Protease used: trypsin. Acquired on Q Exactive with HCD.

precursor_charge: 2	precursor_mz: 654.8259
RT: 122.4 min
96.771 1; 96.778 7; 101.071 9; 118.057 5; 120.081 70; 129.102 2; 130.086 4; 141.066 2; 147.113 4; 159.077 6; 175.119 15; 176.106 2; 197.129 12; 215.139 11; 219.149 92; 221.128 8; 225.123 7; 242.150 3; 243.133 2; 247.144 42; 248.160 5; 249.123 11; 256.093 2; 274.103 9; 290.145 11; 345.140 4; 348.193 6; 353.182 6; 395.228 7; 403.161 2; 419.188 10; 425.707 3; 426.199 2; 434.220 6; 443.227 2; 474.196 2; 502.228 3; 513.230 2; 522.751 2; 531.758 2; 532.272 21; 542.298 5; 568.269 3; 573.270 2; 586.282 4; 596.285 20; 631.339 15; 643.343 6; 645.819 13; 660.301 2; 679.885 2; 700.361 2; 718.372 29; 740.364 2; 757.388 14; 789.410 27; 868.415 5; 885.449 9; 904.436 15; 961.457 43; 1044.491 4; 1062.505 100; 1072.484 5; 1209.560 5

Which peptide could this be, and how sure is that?
VFTGDASVLEDR
How sure: almost certain, 99%

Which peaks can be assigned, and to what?
175.119 y1 +R, 290.145 y2 +D, 419.188 y3 +E, 532.272 y4 +L, 631.339 y5 +V, 718.372 y6 +S, 789.410 y7 +A, 904.436 y8 +D, 961.457 y9 +G, 1062.505 y10 +T, 531.758 y10²⁺, 247.144 b2 +VF, 348.193 b3 +T, 700.361 y6-H2O, 1044.491 y10-H2O, 522.751 y10-H2O²⁺, 596.285 y11-H2O²⁺, 502.228 b5-H2O, 573.270 b6-H2O, 660.301 b7-H2O, 219.149 a2, 645.819 parent-H2O²⁺, 141.066 int. TG-H2O, 159.077 int. TG, 215.139 int. LE-CO, 221.128 int. FT-CO, 225.123 int. LE-H2O, 243.133 int. LE, 249.123 int. FT, 256.093 int. TGD-H2O, 274.103 int. TGD, 345.140 int. TGDA, 120.081 imm(F)